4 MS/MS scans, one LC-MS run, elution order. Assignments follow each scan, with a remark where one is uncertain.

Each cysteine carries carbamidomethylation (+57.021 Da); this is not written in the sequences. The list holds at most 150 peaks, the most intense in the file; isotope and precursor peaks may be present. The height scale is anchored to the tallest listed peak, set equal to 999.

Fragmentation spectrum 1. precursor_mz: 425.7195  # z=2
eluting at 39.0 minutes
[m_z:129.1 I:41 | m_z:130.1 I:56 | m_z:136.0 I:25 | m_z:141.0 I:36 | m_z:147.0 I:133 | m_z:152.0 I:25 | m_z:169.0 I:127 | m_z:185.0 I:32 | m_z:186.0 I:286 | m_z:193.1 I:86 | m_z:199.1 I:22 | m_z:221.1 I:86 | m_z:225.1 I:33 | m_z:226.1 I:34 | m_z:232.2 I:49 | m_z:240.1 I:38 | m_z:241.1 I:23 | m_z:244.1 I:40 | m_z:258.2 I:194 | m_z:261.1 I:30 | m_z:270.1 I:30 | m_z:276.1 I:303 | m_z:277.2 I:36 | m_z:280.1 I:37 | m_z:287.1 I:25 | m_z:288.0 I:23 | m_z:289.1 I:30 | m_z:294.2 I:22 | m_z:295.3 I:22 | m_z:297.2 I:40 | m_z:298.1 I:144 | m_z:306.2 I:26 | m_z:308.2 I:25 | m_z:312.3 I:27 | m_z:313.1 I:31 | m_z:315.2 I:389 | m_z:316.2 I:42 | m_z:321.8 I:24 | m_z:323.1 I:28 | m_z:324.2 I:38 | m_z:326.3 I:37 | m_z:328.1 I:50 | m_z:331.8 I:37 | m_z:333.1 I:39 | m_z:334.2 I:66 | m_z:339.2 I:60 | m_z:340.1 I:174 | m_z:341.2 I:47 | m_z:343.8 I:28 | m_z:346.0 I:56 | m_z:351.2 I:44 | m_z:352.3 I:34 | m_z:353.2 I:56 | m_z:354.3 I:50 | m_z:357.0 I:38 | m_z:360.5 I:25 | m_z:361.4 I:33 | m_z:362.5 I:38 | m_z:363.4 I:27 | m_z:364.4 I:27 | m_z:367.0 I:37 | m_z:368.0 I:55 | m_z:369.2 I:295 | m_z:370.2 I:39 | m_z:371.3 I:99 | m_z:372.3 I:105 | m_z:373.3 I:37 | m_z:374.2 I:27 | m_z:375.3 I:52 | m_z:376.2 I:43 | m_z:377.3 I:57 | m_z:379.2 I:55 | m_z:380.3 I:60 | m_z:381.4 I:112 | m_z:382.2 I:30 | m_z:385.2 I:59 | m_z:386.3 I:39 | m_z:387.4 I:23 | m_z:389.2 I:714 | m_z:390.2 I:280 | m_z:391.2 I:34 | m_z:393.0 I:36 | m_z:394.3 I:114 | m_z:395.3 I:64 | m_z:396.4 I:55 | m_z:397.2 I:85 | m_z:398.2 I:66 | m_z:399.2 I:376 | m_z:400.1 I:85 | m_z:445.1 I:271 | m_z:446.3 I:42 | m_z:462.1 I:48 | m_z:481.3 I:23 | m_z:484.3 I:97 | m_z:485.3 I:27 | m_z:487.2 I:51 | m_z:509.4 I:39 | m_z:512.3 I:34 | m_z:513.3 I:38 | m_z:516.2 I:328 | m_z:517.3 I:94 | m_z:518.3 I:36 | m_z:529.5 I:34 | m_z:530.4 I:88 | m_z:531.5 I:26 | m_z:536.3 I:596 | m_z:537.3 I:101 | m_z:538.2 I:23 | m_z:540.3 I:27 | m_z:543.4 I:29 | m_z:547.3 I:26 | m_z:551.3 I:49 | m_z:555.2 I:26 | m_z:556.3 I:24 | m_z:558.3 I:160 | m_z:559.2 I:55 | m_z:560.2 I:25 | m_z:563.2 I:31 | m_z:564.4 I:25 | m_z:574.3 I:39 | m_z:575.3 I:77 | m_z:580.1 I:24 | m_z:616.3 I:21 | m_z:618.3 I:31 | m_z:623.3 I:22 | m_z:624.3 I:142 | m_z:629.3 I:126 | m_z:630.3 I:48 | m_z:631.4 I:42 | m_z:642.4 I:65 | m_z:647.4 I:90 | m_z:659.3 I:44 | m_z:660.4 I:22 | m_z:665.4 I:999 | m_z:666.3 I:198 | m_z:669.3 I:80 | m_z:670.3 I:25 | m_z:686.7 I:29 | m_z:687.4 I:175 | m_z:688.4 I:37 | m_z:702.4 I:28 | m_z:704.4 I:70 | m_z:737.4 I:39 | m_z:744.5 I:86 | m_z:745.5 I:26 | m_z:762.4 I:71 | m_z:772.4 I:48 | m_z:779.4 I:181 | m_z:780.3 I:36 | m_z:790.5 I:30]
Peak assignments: y1 (147.0), b2-NH3 (169.0), b2 (186.0), y2-H2O (258.2), y2 (276.1), a3 (287.1), b3-NH3 (298.1), b3 (315.2), y3 (389.2), b4-NH3 (445.1), b4-NH3 M+1 (446.3), y4 (536.3), y4 M+1 (537.3), b5-NH3 (558.3), b5-NH3 M+1 (559.2), b5 (575.3), y5 (665.4), y5 M+1 (666.3), y6 (779.4), y6 M+1 (780.3)
Potential peptides:
* ANEFLEK, good

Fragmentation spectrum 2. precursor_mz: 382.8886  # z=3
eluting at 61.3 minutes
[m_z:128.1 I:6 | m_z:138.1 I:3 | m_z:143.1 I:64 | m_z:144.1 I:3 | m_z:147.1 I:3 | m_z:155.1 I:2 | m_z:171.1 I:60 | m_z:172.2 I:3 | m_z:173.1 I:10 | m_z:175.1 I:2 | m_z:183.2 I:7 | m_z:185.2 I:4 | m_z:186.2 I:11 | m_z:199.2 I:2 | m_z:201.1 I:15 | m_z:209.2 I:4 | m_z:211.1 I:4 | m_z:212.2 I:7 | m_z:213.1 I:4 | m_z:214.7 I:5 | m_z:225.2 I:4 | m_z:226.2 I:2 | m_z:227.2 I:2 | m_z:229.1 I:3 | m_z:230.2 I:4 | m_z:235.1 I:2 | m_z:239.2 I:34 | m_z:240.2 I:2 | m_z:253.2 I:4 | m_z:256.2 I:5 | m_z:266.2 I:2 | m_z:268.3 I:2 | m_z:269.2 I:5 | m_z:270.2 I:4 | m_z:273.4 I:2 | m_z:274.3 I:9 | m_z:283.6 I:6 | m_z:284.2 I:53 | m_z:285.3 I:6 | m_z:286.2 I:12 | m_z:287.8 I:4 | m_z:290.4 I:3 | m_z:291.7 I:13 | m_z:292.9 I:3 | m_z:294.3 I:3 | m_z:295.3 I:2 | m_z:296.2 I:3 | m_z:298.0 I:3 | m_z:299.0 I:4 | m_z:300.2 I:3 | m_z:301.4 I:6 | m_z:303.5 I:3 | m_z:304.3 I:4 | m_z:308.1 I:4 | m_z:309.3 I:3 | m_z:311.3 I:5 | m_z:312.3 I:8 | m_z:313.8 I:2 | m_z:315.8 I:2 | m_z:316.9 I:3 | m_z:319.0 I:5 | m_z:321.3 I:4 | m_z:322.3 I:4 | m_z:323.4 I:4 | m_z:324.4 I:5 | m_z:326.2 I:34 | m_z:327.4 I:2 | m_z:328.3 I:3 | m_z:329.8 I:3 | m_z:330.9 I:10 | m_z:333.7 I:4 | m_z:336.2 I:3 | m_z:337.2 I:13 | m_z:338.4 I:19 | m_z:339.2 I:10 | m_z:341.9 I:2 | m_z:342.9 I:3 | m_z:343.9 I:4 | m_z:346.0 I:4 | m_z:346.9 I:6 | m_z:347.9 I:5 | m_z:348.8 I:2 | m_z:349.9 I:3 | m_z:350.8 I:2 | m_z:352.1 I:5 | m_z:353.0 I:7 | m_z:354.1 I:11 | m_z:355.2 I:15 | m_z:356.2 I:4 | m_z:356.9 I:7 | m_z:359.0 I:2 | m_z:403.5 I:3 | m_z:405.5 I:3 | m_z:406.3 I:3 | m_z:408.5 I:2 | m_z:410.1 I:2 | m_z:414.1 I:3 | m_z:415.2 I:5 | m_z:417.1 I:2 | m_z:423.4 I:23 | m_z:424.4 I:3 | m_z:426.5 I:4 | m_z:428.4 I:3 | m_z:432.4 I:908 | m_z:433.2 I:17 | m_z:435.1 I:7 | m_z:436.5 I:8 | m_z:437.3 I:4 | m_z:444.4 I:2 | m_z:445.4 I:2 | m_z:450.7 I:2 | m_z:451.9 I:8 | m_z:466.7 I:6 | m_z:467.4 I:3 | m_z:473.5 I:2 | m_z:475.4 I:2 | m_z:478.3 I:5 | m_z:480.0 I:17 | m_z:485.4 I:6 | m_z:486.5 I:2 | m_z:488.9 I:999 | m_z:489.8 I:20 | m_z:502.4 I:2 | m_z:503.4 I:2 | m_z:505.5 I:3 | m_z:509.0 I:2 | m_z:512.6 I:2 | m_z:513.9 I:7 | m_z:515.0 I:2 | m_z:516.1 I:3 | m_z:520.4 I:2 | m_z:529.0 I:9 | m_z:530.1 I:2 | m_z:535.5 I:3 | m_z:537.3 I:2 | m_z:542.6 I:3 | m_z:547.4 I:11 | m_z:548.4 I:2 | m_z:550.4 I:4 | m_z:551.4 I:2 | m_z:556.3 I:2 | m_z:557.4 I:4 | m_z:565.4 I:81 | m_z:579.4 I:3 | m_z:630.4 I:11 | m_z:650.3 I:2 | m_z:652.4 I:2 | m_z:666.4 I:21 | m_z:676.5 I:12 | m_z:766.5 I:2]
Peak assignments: a2 (143.1), b2 (171.1), b5-H2O²⁺ (239.2), b3 (284.2), y8³⁺ (326.2), y7-H2O²⁺ (423.4), y7²⁺ (432.4), y8²⁺ (488.9)
Potential peptides:
* GLIPNFETKK, fair

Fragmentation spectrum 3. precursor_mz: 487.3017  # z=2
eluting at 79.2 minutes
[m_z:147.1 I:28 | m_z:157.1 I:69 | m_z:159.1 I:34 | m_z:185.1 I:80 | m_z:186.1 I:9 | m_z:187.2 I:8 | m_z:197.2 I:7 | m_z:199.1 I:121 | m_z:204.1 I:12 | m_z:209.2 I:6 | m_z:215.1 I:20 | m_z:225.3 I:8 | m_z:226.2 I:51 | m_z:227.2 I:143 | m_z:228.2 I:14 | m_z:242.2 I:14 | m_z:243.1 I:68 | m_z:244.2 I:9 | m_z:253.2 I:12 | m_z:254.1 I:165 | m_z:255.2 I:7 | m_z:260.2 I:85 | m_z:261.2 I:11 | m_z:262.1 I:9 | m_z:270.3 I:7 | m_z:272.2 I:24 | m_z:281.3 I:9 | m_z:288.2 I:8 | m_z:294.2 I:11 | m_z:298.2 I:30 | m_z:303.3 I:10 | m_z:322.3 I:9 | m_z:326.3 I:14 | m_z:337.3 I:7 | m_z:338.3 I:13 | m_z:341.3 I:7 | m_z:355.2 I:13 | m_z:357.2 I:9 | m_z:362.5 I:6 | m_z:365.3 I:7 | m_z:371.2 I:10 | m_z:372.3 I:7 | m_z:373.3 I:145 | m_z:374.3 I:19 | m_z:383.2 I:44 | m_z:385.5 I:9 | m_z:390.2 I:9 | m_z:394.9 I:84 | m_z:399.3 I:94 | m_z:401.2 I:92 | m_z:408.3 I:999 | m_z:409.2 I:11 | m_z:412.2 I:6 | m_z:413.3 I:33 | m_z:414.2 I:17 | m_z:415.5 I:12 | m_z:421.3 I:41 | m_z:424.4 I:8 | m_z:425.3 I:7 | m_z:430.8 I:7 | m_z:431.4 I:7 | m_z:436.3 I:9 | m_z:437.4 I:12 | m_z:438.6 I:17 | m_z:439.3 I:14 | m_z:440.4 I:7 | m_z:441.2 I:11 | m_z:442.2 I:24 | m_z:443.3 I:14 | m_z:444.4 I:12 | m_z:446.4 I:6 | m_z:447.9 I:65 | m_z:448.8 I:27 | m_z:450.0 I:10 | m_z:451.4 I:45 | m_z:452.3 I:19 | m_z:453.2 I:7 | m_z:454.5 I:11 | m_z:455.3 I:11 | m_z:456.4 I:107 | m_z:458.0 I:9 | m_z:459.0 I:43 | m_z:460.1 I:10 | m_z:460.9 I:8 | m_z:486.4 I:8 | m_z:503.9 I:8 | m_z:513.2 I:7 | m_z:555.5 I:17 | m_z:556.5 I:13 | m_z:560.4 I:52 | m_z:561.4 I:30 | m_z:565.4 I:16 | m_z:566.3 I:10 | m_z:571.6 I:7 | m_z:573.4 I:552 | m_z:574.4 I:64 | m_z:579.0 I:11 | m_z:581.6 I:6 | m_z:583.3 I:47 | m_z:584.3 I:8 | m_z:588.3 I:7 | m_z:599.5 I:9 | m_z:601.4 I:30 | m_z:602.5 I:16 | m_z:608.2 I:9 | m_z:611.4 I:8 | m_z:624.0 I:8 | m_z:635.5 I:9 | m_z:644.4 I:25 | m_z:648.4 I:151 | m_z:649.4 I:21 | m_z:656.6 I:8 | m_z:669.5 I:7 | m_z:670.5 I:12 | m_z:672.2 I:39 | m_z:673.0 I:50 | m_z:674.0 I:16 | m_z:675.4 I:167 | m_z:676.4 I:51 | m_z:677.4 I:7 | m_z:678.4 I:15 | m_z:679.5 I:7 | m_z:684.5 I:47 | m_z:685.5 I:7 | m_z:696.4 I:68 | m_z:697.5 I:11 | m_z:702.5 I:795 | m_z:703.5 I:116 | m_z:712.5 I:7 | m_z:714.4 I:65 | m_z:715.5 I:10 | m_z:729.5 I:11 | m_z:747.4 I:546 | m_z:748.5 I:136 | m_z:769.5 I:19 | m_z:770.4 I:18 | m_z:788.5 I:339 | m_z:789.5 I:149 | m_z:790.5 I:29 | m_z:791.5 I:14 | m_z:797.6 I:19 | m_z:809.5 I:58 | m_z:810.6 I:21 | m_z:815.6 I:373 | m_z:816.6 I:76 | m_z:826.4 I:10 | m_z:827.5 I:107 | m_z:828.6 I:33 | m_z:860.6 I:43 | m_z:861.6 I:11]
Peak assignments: y1 (147.1), b2 (159.1), b3-H2O (254.1), y2 (260.2), b3 (272.2), y3 (373.3), y3 M+1 (374.3), b4-H2O (383.2), y7-H2O²⁺ (399.3), b4 (401.2), y7²⁺ (408.3), y8²⁺ (459.0), y5 (573.4), y5 M+1 (574.4), b6-H2O (583.3), b6-H2O M+1 (584.3), b6 (601.4), b6 M+1 (602.5), y6-H2O (684.5), y6-H2O M+1 (685.5), b7-H2O (696.4), b7-H2O M+1 (697.5), y6 (702.5), y6 M+1 (703.5), b7 (714.4), b7 M+1 (715.5), b8-H2O (809.5), b8-H2O M+1 (810.6), y7 (815.6), y7 M+1 (816.6), b8 (827.5), b8 M+1 (828.6)
Potential peptides:
* GTIESLLLK, good

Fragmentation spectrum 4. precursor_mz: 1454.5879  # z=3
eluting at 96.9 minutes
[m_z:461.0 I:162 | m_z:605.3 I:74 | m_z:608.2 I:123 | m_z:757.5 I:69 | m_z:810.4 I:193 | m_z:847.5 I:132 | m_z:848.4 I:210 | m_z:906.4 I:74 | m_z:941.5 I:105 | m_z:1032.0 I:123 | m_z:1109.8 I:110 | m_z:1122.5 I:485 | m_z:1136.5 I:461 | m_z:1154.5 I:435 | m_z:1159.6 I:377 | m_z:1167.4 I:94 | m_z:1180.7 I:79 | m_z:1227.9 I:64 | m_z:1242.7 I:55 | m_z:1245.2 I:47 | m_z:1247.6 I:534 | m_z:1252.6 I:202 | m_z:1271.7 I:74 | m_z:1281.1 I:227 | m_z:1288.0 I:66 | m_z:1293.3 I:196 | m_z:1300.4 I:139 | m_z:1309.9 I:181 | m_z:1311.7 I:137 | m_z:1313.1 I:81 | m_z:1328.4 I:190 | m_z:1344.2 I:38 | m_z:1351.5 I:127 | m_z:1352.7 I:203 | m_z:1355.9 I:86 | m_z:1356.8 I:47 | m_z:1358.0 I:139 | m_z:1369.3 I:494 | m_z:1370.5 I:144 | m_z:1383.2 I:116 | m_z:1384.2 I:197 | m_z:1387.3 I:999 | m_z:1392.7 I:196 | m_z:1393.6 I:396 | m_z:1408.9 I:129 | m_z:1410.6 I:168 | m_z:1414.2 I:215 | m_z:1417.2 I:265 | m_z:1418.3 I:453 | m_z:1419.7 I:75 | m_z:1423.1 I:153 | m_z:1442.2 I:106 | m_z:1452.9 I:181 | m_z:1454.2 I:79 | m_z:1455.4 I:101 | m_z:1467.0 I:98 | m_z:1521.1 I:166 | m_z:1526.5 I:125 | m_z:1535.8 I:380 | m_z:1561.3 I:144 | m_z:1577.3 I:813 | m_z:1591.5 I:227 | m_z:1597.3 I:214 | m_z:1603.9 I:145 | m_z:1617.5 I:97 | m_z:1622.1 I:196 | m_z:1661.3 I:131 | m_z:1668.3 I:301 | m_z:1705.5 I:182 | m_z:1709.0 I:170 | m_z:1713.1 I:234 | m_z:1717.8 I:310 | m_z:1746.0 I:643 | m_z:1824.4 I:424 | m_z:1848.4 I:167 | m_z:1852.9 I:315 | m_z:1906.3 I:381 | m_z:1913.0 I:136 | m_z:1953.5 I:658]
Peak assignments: -
Potential peptides: unknown

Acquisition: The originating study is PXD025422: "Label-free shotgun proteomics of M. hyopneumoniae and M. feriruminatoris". Species listed for the study: Mesomycoplasma hyopneumoniae 232 and Mycoplasma feriruminatoris. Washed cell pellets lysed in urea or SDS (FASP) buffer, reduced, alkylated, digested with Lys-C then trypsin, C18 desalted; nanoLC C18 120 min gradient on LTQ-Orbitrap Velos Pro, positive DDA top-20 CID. The sample: strain: 232; material: cells; medium: Hayflick medium without glucose with 0.5% sodium pyruvate; time: 48 h growth. Cleavage enzyme: trypsin. Mass spectrometer LTQ Orbitrap Velos, fragmentation CID. The fragment scans are low resolution (about ±0.5 m/z).